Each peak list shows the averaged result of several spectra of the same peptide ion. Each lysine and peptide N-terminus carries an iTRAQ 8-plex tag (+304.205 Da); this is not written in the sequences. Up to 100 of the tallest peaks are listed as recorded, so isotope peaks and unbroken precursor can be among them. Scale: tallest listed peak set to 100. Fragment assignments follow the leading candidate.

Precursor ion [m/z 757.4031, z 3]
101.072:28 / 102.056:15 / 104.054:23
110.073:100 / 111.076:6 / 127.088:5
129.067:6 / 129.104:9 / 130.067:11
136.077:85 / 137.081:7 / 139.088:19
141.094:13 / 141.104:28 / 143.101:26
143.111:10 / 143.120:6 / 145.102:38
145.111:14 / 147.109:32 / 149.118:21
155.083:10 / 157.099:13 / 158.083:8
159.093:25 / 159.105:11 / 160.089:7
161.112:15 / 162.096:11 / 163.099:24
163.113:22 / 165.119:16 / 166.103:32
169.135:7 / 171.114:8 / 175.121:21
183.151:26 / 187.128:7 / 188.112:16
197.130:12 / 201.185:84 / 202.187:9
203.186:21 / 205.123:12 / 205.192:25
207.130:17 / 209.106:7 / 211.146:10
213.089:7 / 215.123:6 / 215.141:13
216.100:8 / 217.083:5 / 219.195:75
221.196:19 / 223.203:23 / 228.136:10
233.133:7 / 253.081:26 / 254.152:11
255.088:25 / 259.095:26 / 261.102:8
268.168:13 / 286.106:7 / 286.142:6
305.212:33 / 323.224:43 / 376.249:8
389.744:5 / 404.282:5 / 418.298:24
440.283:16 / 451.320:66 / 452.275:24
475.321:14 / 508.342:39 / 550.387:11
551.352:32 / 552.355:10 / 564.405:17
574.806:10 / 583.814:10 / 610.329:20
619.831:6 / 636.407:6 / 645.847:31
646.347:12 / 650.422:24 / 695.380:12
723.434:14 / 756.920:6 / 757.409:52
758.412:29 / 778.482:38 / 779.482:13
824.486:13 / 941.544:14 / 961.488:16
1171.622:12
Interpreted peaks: 451.320 y1 | 508.342 y2 | 636.407 y3 | 723.434 y4 | 824.486 y5 | 551.352 b2 | 650.422 b3 | 778.482 b4 | 941.544 b5 | 757.409 parent+++ | 101.072 Q immonium | 104.054 M immonium | 136.077 Y immonium | 305.212 intact tag | 137.081 Y immonium isotope | 552.355 b2 isotope | 779.482 b4 isotope
Peptide call: FVVQYATDSMTSQGK
How sure: high, 99%
Monoisotopic mass: 2269.1874 Da; Cleavages seen: 9 of 14; From protein: Maltoporin (lamB, P02943); Organism: Escherichia coli; Order not fixed by the main ion series: F1-V2, A6-M10

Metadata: In terms of species, the sample is from Escherichia coli. Tandem mass spectra were obtained by HCD.